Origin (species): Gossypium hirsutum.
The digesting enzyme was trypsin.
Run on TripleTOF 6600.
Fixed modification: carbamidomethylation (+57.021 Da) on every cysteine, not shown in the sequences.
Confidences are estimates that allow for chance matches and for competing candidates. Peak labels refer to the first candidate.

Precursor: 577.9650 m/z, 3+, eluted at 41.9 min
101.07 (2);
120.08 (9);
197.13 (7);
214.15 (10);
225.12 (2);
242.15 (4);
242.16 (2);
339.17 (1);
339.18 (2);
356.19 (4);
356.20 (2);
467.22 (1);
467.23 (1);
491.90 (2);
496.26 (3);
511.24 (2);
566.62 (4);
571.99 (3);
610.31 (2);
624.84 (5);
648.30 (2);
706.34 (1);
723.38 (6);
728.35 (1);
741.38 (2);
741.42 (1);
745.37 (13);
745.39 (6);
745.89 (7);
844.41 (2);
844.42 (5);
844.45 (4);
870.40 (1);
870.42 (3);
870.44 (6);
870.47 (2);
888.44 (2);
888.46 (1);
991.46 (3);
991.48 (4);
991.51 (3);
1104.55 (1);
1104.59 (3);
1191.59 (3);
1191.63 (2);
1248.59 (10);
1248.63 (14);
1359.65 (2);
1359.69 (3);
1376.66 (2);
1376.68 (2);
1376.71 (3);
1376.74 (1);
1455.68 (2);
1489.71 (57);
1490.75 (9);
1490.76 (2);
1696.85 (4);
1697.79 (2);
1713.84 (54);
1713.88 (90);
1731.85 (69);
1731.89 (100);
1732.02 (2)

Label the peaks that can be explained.
511.24 y_4, 648.30 y_5, 745.37 y_6, 844.42 y_7, 991.51 y_8, 496.26 y_8²⁺, 1104.59 y_9, 1191.63 y_10, 1248.63 y_11, 1376.68 y_12, 1490.75 y_13, 745.89 y_13²⁺, 242.15 b_2, 356.20 b_3, 741.38 b_7, 888.46 b_8, 728.35 y_6-NH3, 1359.65 y_12-NH3, 225.12 b_2-NH3, 339.17 b_3-NH3, 467.22 b_4-NH3, 610.31 b_6-H2O, 723.38 b_7-H2O, 870.44 b_8-H2O, 214.15 a_2, 1731.89 p, 120.08 Imm-F

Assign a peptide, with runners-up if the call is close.
  QLNQGSIFVPHYNSK (secure, 99%)